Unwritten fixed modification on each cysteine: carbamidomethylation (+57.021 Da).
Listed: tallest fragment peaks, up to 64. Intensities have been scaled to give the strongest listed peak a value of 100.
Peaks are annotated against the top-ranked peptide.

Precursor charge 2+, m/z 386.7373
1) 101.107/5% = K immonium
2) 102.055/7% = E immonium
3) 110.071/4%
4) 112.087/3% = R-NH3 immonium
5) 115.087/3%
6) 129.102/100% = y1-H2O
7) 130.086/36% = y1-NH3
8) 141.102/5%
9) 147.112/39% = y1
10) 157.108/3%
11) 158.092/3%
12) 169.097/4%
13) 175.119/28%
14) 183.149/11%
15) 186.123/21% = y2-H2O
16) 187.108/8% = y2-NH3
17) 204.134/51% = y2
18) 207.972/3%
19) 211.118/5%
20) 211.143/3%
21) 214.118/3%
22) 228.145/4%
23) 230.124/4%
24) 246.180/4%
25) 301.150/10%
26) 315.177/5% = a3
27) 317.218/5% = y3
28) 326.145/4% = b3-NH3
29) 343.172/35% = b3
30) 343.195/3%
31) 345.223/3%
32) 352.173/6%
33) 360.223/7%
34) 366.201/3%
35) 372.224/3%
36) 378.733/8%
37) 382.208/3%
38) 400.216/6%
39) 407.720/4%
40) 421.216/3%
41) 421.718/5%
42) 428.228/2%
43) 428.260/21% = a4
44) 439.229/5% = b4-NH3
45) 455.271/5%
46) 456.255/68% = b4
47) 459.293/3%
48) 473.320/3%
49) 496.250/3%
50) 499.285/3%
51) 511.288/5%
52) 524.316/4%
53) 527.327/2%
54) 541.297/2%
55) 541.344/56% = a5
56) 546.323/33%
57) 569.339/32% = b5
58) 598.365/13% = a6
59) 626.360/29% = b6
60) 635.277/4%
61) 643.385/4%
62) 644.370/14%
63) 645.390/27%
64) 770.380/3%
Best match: RGEIIGK
Est. probability: 90%
Modified residues: none
Chemical formula: C33H61N11O10
Calculated monoisotopic mass: 771.4603 Da
Mass error: -0.3 ppm
Bond coverage: 4 of 6
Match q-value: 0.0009
Protein: Microtubule-associated protein 1A (MAP1A, P78559)
Species: Homo sapiens
Neutral mass: 771.460 Da
Residues the ladder does not order: R1-E3

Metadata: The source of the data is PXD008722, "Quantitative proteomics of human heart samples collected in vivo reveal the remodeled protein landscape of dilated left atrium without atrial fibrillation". Origin (species): Homo sapiens. The sample: material: right atrium biopsy; clinical group: mitral valve regurgitation; fraction: 3. Peptides were generated by digestion with trypsin. Instrument and fragmentation method: Q Exactive, HCD.